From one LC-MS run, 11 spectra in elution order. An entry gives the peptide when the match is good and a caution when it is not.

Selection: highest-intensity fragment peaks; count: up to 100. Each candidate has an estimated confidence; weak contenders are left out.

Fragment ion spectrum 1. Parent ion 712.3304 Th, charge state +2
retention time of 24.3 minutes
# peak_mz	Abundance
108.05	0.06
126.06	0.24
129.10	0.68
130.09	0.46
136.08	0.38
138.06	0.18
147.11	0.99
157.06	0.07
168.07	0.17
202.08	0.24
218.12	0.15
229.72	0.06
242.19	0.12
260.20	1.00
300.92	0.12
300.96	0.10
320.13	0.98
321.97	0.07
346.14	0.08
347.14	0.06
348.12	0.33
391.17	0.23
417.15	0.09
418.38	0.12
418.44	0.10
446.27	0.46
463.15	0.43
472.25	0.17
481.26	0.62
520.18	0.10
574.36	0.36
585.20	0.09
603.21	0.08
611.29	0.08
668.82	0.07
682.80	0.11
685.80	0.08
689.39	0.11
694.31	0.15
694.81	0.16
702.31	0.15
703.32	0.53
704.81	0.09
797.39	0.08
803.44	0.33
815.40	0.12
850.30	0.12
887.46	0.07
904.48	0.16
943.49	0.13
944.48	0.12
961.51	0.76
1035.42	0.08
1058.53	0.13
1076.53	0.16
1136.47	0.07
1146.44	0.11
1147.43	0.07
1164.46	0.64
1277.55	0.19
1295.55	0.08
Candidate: SN[-17.0265]YDGTNDKGEIK - 40%
Interpreted peaks: [(129.10, "y1-H2O"), (130.09, "y1-NH3"), (136.08, "imm. Y"), (147.11, "y1"), (157.06, "a2"), (242.19, "y2-H2O"), (260.20, "y2"), (320.13, "a3"), (348.12, "b3"), (446.27, "y4"), (463.15, "b4"), (472.25, "y9-H2O(2+)"), (481.26, "y9(2+)"), (574.36, "y5"), (603.21, "b6-H2O"), (611.29, "y11-H2O(2+)"), (668.82, "y12(2+)"), (689.39, "y6"), (703.32, "prec-H2O(2+)"), (803.44, "y7"), (850.30, "b8"), (887.46, "y8-NH3"), (904.48, "y8"), (943.49, "y9-H2O"), (944.48, "y9-NH3"), (961.51, "y9"), (1035.42, "b10"), (1058.53, "y10-H2O"), (1076.53, "y10"), (1136.47, "a11"), (1146.44, "b11-H2O"), (1147.43, "b11-NH3"), (1164.46, "b11"), (1277.55, "b12")]

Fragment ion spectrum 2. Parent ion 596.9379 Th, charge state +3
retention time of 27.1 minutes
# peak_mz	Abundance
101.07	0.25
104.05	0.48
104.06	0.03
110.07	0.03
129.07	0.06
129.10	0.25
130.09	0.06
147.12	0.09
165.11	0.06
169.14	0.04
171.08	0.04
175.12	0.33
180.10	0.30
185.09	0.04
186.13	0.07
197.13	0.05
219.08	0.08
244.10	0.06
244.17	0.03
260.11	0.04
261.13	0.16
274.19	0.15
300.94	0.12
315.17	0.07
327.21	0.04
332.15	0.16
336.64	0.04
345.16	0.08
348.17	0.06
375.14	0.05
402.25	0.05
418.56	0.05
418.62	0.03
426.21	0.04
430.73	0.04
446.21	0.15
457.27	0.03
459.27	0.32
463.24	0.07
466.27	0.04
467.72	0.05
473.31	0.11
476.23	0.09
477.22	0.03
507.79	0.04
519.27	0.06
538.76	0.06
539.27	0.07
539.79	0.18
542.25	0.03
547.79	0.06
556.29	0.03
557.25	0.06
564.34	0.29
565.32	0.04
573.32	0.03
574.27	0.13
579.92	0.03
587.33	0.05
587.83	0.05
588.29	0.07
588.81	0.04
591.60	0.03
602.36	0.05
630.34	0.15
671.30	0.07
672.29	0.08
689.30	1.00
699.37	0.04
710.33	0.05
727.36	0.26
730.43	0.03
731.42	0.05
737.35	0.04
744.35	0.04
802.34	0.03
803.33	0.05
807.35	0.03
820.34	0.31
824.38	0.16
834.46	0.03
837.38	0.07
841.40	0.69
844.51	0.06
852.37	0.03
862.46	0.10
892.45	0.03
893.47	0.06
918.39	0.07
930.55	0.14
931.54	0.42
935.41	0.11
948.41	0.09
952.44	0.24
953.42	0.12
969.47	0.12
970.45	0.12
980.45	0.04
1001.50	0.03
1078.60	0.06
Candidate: KGEMQDMQNN[-17.0265]GNGQVR - 75%
Interpreted peaks: [(101.07, "imm. Q"), (104.05, "imm. M"), (175.12, "y1"), (186.13, "b2"), (260.11, "internal-MQ"), (274.19, "y2"), (315.17, "b3"), (336.64, "b6-NH3(2+)"), (345.16, "b6(2+)"), (375.14, "internal-MQD"), (402.25, "y3"), (446.21, "b4"), (459.27, "y4"), (542.25, "y10-NH3(2+)"), (556.29, "y5-NH3"), (557.25, "b5-NH3"), (573.32, "y5"), (574.27, "b5"), (630.34, "y6"), (671.30, "b6-H2O"), (672.29, "b6-NH3"), (689.30, "b6"), (710.33, "y7-NH3"), (727.36, "y7"), (802.34, "y14(2+)"), (803.33, "b7-NH3"), (820.34, "b7"), (824.38, "y8-NH3"), (841.40, "y8"), (948.41, "b8"), (952.44, "y9-NH3"), (969.47, "y9")]

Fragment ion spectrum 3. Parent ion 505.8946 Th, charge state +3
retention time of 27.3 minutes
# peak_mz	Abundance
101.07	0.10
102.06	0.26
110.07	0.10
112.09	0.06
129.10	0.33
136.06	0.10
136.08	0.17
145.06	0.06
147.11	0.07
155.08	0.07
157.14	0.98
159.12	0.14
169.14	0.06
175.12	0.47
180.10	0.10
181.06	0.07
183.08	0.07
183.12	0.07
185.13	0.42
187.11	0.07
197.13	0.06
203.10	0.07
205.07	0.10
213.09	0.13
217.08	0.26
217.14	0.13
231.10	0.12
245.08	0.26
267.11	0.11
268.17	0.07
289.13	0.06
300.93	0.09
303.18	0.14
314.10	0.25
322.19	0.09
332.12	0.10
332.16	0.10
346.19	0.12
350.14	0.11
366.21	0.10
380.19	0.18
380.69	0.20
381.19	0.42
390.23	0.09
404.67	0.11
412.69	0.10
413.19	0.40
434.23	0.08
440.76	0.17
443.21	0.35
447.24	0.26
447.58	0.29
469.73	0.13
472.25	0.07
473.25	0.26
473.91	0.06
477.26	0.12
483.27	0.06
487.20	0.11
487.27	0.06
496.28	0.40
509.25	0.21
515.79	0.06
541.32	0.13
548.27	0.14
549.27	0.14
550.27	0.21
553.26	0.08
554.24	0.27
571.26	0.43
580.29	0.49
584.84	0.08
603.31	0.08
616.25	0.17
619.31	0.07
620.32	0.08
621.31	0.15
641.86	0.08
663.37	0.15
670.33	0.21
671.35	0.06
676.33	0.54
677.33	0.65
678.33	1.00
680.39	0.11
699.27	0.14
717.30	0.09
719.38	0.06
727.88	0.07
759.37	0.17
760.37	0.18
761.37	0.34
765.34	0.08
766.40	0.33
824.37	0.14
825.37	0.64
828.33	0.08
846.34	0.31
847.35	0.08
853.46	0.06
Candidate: HEGYETEVQN[-17.0265]NGR - 65%; alternatively HEGYETEVQNN[-17.0265]GR - 5%
Interpreted peaks, assuming the first: [(101.07, "imm. Q"), (102.06, "imm. E"), (110.07, "imm. H"), (112.09, "imm. R-NH3"), (136.08, "imm. Y"), (175.12, "y1"), (267.11, "b2"), (346.19, "y3"), (350.14, "b6-H2O(2+)"), (443.21, "y4"), (487.20, "b4"), (554.24, "y5-NH3"), (571.26, "y5"), (616.25, "b5"), (670.33, "y6"), (717.30, "b6"), (828.33, "b7-H2O"), (846.34, "b7")]

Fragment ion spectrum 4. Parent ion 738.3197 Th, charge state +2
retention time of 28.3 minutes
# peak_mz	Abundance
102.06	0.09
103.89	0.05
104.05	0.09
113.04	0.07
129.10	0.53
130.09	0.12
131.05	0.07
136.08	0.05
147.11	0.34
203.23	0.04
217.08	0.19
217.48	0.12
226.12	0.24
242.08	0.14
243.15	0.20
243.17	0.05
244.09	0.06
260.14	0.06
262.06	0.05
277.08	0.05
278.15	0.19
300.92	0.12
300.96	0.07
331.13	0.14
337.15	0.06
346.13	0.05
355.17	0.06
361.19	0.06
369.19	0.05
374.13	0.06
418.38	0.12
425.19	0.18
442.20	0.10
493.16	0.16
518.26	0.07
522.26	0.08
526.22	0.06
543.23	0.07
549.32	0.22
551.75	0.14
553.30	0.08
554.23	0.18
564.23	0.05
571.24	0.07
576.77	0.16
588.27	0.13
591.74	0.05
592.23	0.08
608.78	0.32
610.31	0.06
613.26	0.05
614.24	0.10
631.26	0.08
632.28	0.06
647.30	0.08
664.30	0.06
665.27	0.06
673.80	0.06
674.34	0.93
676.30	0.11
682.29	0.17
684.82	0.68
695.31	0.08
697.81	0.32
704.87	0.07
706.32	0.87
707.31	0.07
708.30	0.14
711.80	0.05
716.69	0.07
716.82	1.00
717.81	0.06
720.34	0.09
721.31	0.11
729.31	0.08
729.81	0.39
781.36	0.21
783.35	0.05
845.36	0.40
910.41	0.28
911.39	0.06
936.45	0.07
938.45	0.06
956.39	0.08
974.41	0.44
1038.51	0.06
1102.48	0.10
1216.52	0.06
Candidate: [+43.0058]-SENKEYQEM[+15.9949]MK - 90%
Interpreted peaks: [(102.06, "imm. E"), (104.05, "imm. M"), (129.10, "y1-H2O"), (130.09, "y1-NH3"), (131.05, "b1"), (136.08, "imm. Y"), (147.11, "y1"), (242.08, "b2-H2O"), (260.14, "y2-H2O"), (278.15, "y2"), (346.13, "a3"), (361.19, "y3-CH4SO"), (374.13, "b3"), (425.19, "y3"), (526.22, "b8(2+)"), (543.23, "y8-NH3(2+)"), (551.75, "y8(2+)"), (554.23, "y4"), (576.77, "y9-CH4SO(2+)"), (608.78, "y9(2+)"), (613.26, "b5-H2O"), (614.24, "b5-NH3"), (631.26, "b5"), (665.27, "b10(2+)"), (682.29, "y5"), (729.31, "prec-H2O(2+)"), (729.81, "prec-NH3(2+)"), (781.36, "y6-CH4SO"), (845.36, "y6"), (910.41, "y7-CH4SO"), (956.39, "y7-H2O"), (974.41, "y7"), (1102.48, "y8"), (1216.52, "y9")]

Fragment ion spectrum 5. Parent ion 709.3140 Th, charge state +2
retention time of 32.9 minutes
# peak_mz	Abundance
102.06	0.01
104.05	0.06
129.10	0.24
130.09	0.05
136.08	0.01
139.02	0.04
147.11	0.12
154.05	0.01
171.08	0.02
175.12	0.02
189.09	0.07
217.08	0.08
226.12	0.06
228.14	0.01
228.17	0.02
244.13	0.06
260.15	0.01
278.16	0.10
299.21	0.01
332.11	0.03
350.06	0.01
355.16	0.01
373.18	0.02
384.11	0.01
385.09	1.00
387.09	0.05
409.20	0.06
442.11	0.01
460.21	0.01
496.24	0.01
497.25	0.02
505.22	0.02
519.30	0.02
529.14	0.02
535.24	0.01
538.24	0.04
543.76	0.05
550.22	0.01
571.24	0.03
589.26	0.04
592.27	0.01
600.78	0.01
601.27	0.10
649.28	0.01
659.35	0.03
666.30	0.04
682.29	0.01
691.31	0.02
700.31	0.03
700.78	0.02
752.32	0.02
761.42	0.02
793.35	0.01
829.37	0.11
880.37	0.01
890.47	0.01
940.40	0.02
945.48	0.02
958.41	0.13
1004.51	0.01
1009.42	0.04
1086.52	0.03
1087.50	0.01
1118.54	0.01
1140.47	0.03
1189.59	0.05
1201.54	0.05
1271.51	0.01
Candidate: SEN[+0.9840]KEYQEMMK - 99%
Interpreted peaks: [(102.06, "imm. E"), (104.05, "imm. M"), (129.10, "y1-H2O"), (130.09, "y1-NH3"), (136.08, "imm. Y"), (147.11, "y1"), (189.09, "a2"), (217.08, "b2"), (244.13, "internal-N[+0.9840]K"), (260.15, "y2-H2O"), (278.16, "y2"), (332.11, "b3"), (355.16, "internal-EN[+0.9840]K-H2O"), (373.18, "internal-EN[+0.9840]K"), (409.20, "y3"), (460.21, "b4"), (505.22, "b8(2+)"), (535.24, "y8-NH3(2+)"), (538.24, "y4"), (543.76, "y8(2+)"), (550.22, "internal-EYQE"), (571.24, "b5-H2O"), (589.26, "b5"), (592.27, "y9-H2O(2+)"), (601.27, "y9(2+)"), (649.28, "y5-NH3"), (666.30, "y5"), (700.31, "prec-H2O(2+)"), (752.32, "b6"), (829.37, "y6"), (880.37, "b7"), (940.40, "y7-H2O"), (958.41, "y7"), (1009.42, "b8"), (1086.52, "y8"), (1140.47, "b9"), (1201.54, "y9"), (1271.51, "b10")]

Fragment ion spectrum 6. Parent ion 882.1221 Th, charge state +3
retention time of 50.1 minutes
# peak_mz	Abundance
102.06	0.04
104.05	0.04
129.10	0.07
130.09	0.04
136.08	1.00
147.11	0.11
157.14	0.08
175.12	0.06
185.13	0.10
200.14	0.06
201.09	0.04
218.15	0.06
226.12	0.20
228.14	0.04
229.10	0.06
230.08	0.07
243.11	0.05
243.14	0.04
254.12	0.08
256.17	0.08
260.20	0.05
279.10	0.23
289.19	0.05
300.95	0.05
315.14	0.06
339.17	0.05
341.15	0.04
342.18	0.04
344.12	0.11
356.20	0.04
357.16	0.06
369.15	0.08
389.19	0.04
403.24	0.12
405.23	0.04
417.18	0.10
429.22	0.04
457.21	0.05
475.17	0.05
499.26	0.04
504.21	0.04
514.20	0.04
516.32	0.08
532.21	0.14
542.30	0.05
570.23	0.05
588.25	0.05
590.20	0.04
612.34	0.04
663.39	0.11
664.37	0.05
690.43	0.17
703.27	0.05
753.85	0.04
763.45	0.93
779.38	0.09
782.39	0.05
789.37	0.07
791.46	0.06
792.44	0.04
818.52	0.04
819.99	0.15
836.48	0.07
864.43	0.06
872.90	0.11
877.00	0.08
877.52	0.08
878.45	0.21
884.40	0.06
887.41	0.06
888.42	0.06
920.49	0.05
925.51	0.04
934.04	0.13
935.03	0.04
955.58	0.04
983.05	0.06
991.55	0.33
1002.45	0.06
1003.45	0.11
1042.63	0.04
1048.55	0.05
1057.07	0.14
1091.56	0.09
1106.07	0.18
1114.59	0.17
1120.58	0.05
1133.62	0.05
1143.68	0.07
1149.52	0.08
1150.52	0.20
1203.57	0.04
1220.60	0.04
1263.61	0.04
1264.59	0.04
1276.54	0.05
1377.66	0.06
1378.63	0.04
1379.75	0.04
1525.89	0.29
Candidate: N[-17.0265]GVYDMDNNIPATITSHKPGYLIK - 70%
Interpreted peaks: [(104.05, "imm. M"), (129.10, "y1-H2O"), (130.09, "y1-NH3"), (136.08, "imm. Y"), (147.11, "y1"), (200.14, "internal-NI-CO"), (226.12, "a3"), (228.14, "internal-NI"), (229.10, "internal-NN"), (230.08, "internal-DN"), (254.12, "b3"), (260.20, "y2"), (279.10, "internal-YD"), (342.18, "internal-NNI"), (344.12, "internal-DNN"), (389.19, "a4"), (417.18, "b4"), (457.21, "internal-DNNI"), (475.17, "internal-MDNN"), (504.21, "a5"), (514.20, "b5-H2O"), (532.21, "b5"), (690.43, "y6"), (763.45, "y14(2+)"), (818.52, "y7"), (819.99, "y15(2+)"), (877.00, "y16(2+)"), (934.04, "y17(2+)"), (955.58, "y8"), (983.05, "y18-NH3(2+)"), (991.55, "y18(2+)"), (1042.63, "y9"), (1048.55, "y19-NH3(2+)"), (1057.07, "y19(2+)"), (1106.07, "y20-NH3(2+)"), (1114.59, "y20(2+)"), (1143.68, "y10"), (1525.89, "y14")]

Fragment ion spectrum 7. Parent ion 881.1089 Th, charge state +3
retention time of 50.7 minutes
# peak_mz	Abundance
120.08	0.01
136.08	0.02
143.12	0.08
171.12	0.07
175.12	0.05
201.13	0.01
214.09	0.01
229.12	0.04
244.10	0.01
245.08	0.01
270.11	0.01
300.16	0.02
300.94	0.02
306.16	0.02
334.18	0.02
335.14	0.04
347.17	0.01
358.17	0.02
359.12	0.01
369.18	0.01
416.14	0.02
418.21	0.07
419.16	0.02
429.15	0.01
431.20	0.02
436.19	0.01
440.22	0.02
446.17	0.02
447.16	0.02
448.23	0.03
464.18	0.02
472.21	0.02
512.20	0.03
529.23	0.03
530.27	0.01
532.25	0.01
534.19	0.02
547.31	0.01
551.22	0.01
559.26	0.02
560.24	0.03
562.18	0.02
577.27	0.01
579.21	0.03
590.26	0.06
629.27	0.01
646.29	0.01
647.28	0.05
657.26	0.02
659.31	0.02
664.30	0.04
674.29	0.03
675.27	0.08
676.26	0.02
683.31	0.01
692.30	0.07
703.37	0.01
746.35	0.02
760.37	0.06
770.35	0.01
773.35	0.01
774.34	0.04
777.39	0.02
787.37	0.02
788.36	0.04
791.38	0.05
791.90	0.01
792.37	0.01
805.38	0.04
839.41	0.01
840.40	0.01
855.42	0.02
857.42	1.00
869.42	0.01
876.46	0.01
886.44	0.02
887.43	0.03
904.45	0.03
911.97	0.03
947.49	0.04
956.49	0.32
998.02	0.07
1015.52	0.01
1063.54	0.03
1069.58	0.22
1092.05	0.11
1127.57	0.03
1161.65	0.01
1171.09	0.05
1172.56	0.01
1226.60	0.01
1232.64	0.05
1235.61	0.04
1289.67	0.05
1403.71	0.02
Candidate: AVESAGMTALQTQVGDRYVVEEMR with an M+1 precursor - 99%
Interpreted peaks: [(136.08, "imm. Y"), (143.12, "a2"), (171.12, "b2"), (175.12, "y1"), (300.16, "b3"), (306.16, "y2"), (369.18, "b4-H2O"), (440.22, "b5-H2O"), (646.29, "b7"), (855.42, "y14(2+)"), (911.97, "y15(2+)"), (947.49, "y16(2+)"), (998.02, "y17(2+)"), (1063.54, "y18(2+)"), (1092.05, "y19(2+)"), (1127.57, "y20(2+)"), (1171.09, "y21(2+)"), (1226.60, "y22-H2O(2+)"), (1235.61, "y22(2+)")]

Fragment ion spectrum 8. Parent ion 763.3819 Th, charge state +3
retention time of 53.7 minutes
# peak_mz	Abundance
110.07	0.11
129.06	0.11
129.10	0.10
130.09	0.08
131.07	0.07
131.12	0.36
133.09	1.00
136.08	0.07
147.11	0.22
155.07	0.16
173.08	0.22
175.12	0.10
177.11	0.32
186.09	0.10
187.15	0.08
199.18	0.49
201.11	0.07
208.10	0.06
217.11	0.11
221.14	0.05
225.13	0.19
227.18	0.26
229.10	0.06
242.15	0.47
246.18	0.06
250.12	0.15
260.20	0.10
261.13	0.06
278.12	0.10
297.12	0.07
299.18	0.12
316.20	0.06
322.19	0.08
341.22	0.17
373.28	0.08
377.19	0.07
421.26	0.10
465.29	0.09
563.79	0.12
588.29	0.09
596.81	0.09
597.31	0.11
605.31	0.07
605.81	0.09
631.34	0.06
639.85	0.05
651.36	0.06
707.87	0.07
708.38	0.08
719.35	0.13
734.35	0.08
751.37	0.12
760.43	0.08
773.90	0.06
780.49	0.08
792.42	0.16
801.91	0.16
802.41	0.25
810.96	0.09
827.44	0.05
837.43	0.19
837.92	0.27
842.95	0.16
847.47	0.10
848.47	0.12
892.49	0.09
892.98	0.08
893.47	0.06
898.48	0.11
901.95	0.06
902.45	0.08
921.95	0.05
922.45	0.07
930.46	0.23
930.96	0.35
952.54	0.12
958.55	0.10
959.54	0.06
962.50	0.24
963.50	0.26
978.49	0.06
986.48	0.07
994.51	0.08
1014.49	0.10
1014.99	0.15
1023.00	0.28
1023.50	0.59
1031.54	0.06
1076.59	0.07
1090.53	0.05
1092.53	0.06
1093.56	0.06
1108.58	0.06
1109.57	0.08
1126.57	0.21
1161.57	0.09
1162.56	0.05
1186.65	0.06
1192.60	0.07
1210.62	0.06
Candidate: LQGQGEAGMNGGPHGDLFVVFR with an M+2 precursor - 50%; alternatively LQGQ[+0.9840]GEAGMNGGPHGDLFVVFR with an M+1 precursor - 45%
Interpreted peaks, assuming the first: [(110.07, "imm. H"), (175.12, "y1"), (225.13, "b2-NH3"), (242.15, "b2"), (299.18, "b3"), (322.19, "y2"), (421.26, "y3"), (707.87, "y13(2+)"), (708.38, "y13(2+) 13C"), (780.49, "y6"), (801.91, "y15(2+)"), (802.41, "y15(2+) 13C"), (837.43, "y16(2+)"), (837.92, "y16(2+) 13C"), (901.95, "y17(2+)"), (902.45, "y17(2+) 13C"), (921.95, "y18-NH3(2+)"), (922.45, "y18-NH3(2+) 13C"), (930.46, "y18(2+)"), (930.96, "y18(2+) 13C"), (952.54, "y8"), (1014.49, "y20-NH3(2+)"), (1014.99, "y20-NH3(2+) 13C"), (1023.00, "y20(2+)"), (1023.50, "y20(2+) 13C"), (1186.65, "y10")]

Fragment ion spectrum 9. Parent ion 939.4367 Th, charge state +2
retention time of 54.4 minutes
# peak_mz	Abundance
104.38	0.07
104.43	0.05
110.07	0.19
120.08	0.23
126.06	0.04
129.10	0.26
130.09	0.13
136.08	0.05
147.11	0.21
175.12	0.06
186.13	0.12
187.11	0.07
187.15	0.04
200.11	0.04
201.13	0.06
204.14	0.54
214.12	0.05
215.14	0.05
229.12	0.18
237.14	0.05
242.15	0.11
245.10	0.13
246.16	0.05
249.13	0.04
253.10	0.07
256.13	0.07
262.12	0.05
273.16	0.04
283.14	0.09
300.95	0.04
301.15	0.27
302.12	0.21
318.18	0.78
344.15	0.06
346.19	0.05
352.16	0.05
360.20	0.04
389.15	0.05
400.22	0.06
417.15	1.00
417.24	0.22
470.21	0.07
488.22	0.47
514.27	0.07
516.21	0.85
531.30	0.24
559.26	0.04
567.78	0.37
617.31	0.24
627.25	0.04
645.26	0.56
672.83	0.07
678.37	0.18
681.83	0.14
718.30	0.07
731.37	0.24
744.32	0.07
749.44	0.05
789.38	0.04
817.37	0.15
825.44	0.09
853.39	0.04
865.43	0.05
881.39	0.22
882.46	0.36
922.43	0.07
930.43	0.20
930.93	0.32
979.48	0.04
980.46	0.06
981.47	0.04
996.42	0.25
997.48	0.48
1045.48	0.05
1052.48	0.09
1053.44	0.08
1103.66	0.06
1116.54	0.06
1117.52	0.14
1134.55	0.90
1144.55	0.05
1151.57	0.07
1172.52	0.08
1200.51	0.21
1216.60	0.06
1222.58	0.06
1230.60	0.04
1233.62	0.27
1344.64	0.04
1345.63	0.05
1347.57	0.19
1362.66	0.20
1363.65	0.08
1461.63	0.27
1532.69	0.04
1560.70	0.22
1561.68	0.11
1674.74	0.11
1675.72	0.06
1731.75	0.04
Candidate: FN[-17.0265]GDVEVHDGFFNVNGK - 65%
Interpreted peaks: [(110.07, "imm. H"), (120.08, "imm. F"), (129.10, "y1-H2O"), (130.09, "y1-NH3"), (147.11, "y1"), (186.13, "y2-H2O"), (187.11, "y2-NH3"), (201.13, "internal-VE-CO"), (204.14, "y2"), (214.12, "internal-NV"), (229.12, "internal-VE"), (237.14, "internal-VH"), (245.10, "b2"), (253.10, "internal-HD"), (262.12, "internal-FN"), (301.15, "y3-NH3"), (302.12, "b3"), (318.18, "y3"), (344.15, "internal-DVE"), (352.16, "internal-VHD"), (389.15, "a4"), (400.22, "y4-NH3"), (417.15, "b4"), (488.22, "a5"), (514.27, "y5-NH3"), (516.21, "b5"), (531.30, "y5"), (559.26, "y10-NH3(2+)"), (567.78, "y10(2+)"), (617.31, "y11(2+)"), (627.25, "b6-H2O"), (645.26, "b6"), (672.83, "y12-H2O(2+)"), (678.37, "y6"), (681.83, "y12(2+)"), (731.37, "y13(2+)"), (825.44, "y7"), (853.39, "a8"), (865.43, "y8-NH3"), (881.39, "b8"), (882.46, "y8"), (930.43, "prec-H2O(2+)"), (930.93, "prec-NH3(2+)"), (979.48, "y9-H2O"), (980.46, "y9-NH3"), (996.42, "b9"), (997.48, "y9"), (1053.44, "b10"), (1116.54, "y10-H2O"), (1117.52, "y10-NH3"), (1134.55, "y10"), (1172.52, "a11"), (1200.51, "b11"), (1216.60, "y11-NH3"), (1233.62, "y11"), (1344.64, "y12-H2O"), (1345.63, "y12-NH3"), (1347.57, "b12"), (1362.66, "y12"), (1461.63, "b13"), (1560.70, "b14"), (1674.74, "b15")]

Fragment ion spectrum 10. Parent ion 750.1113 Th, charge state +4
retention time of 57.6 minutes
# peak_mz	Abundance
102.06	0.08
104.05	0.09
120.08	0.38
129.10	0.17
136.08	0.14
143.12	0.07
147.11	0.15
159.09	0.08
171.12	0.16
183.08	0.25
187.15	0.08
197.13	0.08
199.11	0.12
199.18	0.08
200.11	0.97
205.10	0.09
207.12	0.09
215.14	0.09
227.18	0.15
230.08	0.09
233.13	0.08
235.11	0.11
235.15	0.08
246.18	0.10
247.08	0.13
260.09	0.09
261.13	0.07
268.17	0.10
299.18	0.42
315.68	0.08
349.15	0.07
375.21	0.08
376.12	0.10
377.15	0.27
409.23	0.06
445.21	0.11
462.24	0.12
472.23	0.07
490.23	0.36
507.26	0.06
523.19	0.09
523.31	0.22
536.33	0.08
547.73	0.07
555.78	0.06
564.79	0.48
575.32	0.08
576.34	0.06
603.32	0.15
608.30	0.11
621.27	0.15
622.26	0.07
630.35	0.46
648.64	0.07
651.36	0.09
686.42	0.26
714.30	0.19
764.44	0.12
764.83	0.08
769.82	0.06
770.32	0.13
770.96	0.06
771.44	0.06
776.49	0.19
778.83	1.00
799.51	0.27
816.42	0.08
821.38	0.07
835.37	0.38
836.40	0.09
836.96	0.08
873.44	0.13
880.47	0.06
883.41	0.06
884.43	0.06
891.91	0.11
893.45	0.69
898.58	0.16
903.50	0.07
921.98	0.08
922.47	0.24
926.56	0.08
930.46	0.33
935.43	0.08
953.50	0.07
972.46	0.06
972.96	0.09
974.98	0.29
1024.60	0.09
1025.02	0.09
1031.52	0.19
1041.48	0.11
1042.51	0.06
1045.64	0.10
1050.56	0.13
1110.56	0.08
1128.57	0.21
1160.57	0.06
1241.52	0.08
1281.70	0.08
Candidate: NN[+0.9840]GGGHANHSFFWEILSPTGGGEPTGEVK - 90%; alternatively N[+0.9840]NGGGHANHSFFWEILSPTGGGEPTGEVK - 10%
Interpreted peaks, assuming the first: [(102.06, "imm. E"), (120.08, "imm. F"), (129.10, "y1-H2O"), (147.11, "y1"), (159.09, "imm. W"), (230.08, "b2"), (246.18, "y2"), (315.68, "y6(2+)"), (507.26, "y11-H2O(2+)"), (547.73, "b11(2+)"), (555.78, "y12-H2O(2+)"), (564.79, "y12(2+)"), (608.30, "y13(2+)"), (621.27, "b12(2+)"), (630.35, "y6"), (714.30, "b13(2+)"), (769.82, "b14-H2O(2+)"), (770.32, "b14-NH3(2+)"), (778.83, "b14(2+)"), (816.42, "y8"), (835.37, "b15(2+)"), (873.44, "y9"), (883.41, "b16-NH3(2+)"), (891.91, "b16(2+)"), (930.46, "y10"), (935.43, "b17(2+)"), (1031.52, "y11"), (1110.56, "y12-H2O"), (1128.57, "y12"), (1241.52, "b12")]

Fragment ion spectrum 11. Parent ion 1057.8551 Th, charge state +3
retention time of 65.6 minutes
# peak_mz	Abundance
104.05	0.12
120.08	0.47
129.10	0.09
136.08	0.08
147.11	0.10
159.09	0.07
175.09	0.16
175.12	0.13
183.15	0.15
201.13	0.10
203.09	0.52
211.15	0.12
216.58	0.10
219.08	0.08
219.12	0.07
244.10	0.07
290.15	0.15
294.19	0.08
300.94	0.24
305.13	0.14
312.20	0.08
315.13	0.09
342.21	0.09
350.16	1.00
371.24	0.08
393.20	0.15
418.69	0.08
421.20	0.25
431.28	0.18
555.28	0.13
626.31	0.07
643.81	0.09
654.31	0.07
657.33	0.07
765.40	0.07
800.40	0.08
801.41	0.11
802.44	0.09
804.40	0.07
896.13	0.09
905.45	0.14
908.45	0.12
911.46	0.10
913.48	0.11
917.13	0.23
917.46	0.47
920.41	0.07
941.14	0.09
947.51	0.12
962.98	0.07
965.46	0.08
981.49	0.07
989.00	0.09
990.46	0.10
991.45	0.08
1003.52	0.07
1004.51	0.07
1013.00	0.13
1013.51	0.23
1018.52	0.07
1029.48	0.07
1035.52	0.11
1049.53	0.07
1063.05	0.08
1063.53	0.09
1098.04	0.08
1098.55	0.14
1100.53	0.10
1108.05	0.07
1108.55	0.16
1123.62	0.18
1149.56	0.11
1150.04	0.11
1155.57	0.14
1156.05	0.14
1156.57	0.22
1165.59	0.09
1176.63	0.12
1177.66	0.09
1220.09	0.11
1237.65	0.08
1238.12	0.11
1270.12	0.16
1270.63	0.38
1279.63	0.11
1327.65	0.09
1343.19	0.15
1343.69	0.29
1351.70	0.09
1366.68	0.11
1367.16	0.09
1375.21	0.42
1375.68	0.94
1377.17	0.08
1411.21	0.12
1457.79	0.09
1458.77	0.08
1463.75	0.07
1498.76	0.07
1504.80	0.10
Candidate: MAFAPITQ[+0.9840]DAVTM[+15.9949]GANAALNFLTEEDRQK with an M+1 precursor - 50%; alternatively MAFAPITQDAVTM[+15.9949]GAN[+0.9840]AALNFLTEEDRQK with an M+1 precursor - 40%
Interpreted peaks, assuming the first: [(104.05, "imm. M"), (120.08, "imm. F"), (129.10, "y1-H2O"), (147.11, "y1"), (175.09, "a2"), (203.09, "b2"), (290.15, "internal-AFA"), (294.19, "internal-PIT-H2O"), (312.20, "internal-PIT"), (350.16, "b3"), (393.20, "a4"), (421.20, "b4"), (431.28, "y3"), (657.33, "y5-H2O"), (804.40, "y6"), (905.45, "y7"), (941.14, "y26(3+)"), (1013.00, "y18(2+)"), (1018.52, "y8"), (1029.48, "b10-H2O"), (1098.04, "y20(2+)"), (1098.55, "y20(2+) 13C"), (1155.57, "y21(2+)"), (1165.59, "y9"), (1220.09, "y22(2+)"), (1270.63, "y23(2+)"), (1279.63, "y10"), (1343.69, "y25-CH4SO(2+)"), (1366.68, "y25-H2O(2+)"), (1367.16, "y25-NH3(2+)"), (1375.68, "y25(2+)"), (1411.21, "y26(2+)"), (1463.75, "y12")]

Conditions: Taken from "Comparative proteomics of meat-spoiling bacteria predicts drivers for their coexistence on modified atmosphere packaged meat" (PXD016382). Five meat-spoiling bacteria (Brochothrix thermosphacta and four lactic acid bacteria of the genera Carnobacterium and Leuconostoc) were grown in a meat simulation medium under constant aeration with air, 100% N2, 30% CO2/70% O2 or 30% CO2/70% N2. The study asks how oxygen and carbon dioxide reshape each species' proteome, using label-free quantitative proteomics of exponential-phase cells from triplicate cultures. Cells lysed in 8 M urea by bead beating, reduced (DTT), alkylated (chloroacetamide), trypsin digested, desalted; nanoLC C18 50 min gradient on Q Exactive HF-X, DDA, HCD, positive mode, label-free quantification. Sample details: material: bacterial cells; medium: meat simulation medium; time: exponential growth phase. The protease used was trypsin. The fragmentation method was HCD, and the measurements were made on Q Exactive HF-X.